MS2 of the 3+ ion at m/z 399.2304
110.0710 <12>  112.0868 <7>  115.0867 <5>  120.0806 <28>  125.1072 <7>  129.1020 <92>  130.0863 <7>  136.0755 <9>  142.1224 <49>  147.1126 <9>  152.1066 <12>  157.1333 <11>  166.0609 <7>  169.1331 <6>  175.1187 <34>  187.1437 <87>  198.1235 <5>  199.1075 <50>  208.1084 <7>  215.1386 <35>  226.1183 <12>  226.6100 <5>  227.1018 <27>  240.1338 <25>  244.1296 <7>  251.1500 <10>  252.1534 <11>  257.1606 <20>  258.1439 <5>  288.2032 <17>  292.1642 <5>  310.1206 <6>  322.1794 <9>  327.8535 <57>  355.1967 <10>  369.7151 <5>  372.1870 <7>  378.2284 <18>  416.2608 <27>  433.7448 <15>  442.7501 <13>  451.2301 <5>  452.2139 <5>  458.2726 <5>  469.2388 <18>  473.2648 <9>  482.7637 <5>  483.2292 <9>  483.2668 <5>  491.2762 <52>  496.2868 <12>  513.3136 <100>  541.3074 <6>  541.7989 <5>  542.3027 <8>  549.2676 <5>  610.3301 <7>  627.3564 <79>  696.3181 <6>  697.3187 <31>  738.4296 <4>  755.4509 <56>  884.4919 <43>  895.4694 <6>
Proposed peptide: ITPEKNPQLR
Estimated probability: 99%
Share of listed intensity explained: 68% | Bonds covered: 9 of 9 | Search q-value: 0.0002 | Observed mass: 1194.669 Da
Assigned peaks:
* 175.1187 = y1
* 288.2032 = y2
* 416.2608 = y3
* 513.3136 = y4
* 257.1606 = y4++
* 627.3564 = y5
* 755.4509 = y6
* 378.2284 = y6++
* 884.4919 = y7
* 442.7501 = y7++
* 491.2762 = y8++
* 327.8535 = y8+++
* 541.7989 = y9++
* 215.1386 = b2
* 496.2868 = y4-NH3
* 610.3301 = y5-NH3
* 738.4296 = y6-NH3
* 369.7151 = y6-NH3++
* 433.7448 = y7-H2O++
* 482.7637 = y8-NH3++
* 187.1437 = a2
* 198.1235 = PQ-CO internal
* 199.1075 = TP internal
* 226.1183 = PQ internal
* 227.1018 = PE internal
* 240.1338 = EK-H2O internal
* 258.1439 = EK internal
* 355.1967 = PEK internal
* 372.1870 = EKN internal
* 469.2388 = PEKN internal
* 112.0868 = R-NH3 immonium
* 483.2668 = y8-NH3++ iso1

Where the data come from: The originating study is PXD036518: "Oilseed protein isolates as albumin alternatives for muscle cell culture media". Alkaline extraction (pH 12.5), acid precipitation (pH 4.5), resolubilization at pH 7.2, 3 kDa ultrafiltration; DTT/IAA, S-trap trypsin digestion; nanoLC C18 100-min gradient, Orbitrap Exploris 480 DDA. Sample details: organism: Glycine max; material: soybean protein isolate; extract: alkaline extraction, acid precipitation, soluble at pH 7.2, ultrafiltration 3 kDa. The protease used was trypsin. The fragmentation method was HCD, and the measurements were made on Orbitrap Exploris 480.